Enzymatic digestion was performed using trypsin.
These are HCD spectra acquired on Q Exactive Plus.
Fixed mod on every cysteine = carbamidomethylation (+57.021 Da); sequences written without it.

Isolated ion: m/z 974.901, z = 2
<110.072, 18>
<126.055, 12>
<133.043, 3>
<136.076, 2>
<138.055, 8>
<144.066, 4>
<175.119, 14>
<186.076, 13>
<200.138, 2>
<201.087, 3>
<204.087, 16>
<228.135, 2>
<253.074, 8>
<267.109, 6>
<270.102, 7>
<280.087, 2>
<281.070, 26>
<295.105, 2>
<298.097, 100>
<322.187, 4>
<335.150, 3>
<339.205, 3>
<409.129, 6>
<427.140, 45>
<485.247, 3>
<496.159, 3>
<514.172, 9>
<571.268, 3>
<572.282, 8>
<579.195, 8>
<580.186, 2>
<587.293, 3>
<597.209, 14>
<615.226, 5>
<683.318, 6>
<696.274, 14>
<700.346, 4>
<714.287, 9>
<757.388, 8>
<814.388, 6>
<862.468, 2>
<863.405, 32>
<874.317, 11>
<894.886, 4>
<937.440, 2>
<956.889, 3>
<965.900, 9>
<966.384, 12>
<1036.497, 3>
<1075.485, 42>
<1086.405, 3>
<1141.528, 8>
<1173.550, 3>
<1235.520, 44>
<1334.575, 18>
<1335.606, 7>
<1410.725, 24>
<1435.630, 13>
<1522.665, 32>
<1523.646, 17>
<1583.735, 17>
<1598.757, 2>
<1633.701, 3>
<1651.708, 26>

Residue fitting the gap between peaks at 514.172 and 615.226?
A difference of 101.054 is observed; it matches threonine (T), residue mass 101.048.

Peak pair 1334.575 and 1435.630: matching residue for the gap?
The separation is 101.055, consistent with threonine (T) at residue mass 101.048.

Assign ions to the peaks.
{"b2": 298.10, "b3": 427.14, "y9": 1235.52, "y8": 1075.49, "y12": 1522.67, "y6": 863.41, "y13": 1651.71, "y10": 1334.58, "imm H": 110.07, "b6-H2O": 696.27, "y1": 175.12, "b5-H2O": 597.21, "y11": 1435.63, "precursor-NH3^2+": 966.38, "b7": 874.32, "b6": 714.29, "b4": 514.17, "precursor-H2O^2+": 965.90, "y4": 572.28, "a2": 270.10, "y5-NH3": 683.32, "internal HE": 267.11, "b3-H2O": 409.13, "b5": 615.23, "y5": 700.35, "y14^2+": 894.89, "y2": 322.19, "y13-H2O": 1633.70, "a1": 133.04, "y3": 485.25, "b4-H2O": 496.16, "b9": 1086.41, "imm Y": 136.08, "b2-H2O": 280.09}

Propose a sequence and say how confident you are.
CHESTVCPDYQSYFR (confident)

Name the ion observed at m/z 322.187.
m/z 322.187 is identified as y2, representing the last 2 residues (FR), charge 1+.

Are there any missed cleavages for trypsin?
No missed sites.

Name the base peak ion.
The signal at m/z 298.097 corresponds to b2, namely the first 2 residues (CH), charge 1+.

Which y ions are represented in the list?
y1, y2, y3, y4, y5, y6, y8, y9, y10, y11, y12, y13 and y14.